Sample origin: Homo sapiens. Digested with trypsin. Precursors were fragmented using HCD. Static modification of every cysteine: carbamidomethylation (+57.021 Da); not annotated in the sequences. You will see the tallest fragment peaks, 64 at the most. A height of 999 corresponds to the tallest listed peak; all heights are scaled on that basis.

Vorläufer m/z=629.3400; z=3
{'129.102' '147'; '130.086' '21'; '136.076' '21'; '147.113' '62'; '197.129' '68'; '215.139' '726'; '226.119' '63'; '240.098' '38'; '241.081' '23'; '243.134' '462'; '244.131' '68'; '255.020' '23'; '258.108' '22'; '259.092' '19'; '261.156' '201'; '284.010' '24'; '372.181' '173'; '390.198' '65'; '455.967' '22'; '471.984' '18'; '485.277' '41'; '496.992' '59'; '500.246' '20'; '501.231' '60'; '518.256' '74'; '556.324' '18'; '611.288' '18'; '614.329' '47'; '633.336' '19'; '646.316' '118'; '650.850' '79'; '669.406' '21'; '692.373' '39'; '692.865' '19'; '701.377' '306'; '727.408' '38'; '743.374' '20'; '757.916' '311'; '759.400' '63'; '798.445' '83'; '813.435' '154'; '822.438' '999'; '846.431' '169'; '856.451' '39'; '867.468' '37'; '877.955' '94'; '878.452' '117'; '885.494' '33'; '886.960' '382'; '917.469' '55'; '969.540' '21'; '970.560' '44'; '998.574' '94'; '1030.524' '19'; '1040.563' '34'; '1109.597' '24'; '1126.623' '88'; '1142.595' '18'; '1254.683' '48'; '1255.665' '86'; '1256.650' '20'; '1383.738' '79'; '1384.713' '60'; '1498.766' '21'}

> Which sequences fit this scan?
LEELTNRLASLQQENK, probability 99%

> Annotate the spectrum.
129.102 is y1-H2O, 130.086 is y1-NH3, 147.113 is y1, 215.139 is a2, 240.098 is int QE-H2O, 241.081 is int EE-H2O, 243.134 is b2, 244.131 is y2-NH3, 258.108 is int QE, 259.092 is int EE, 261.156 is y2, 390.198 is y3, 500.246 is y4-H2O, 501.231 is y4-NH3, 518.256 is y4, 646.316 is y5, 650.850 is y11^2+, 692.373 is y12-H2O^2+, 692.865 is y12-NH3^2+, 701.377 is y12^2+, 757.916 is y13^2+, 759.400 is y6, 813.435 is b14^2+, 822.438 is y14^2+, 846.431 is y7, 856.451 is b7, 877.955 is y15-H2O^2+, 878.452 is y15-NH3^2+, 886.960 is y15^2+, 917.469 is y8, 969.540 is b8, 1109.597 is b10-H2O, 1383.738 is y12-H2O, 1384.713 is y12-NH3